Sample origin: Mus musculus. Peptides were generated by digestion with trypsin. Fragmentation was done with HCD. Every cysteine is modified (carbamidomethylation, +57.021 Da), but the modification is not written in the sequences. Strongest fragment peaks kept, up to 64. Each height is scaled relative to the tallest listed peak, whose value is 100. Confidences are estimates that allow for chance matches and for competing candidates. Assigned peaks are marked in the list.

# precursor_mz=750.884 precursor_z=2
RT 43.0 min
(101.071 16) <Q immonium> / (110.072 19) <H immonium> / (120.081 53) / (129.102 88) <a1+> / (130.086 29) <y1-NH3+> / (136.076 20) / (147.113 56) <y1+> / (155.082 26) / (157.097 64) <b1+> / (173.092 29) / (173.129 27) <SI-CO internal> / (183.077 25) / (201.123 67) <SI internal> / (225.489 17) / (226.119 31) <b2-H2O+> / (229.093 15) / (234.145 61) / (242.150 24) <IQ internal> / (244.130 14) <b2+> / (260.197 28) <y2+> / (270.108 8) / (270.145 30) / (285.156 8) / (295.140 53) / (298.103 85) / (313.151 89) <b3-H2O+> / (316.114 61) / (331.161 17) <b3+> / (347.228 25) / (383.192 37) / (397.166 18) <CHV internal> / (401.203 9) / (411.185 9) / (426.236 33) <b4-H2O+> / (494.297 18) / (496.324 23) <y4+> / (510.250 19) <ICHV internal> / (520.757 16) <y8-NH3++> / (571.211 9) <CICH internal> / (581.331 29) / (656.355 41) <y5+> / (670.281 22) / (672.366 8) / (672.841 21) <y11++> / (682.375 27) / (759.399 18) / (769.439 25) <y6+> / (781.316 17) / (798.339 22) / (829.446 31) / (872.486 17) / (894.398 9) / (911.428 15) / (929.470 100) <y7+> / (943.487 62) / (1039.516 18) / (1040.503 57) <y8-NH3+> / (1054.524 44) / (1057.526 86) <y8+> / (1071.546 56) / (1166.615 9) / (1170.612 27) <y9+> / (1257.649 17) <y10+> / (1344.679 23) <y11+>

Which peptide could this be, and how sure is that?
(carb)-LSSIQCICHVIK, probable, 90%

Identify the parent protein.
Endoplasmic reticulum transmembrane helix translocase (Atp13a1, Q9EPE9), residues 960 to 971 (not unique: other genes encoding it, 1).

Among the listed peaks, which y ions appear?
y1, y2, y4, y5, y6, y7, y8, y9, y10 and y11.

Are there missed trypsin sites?
There are none.

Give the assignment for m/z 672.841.
For m/z 672.841, the assignment is y11++: the last 11 residues (SSIQCICHVIK), charge 2+.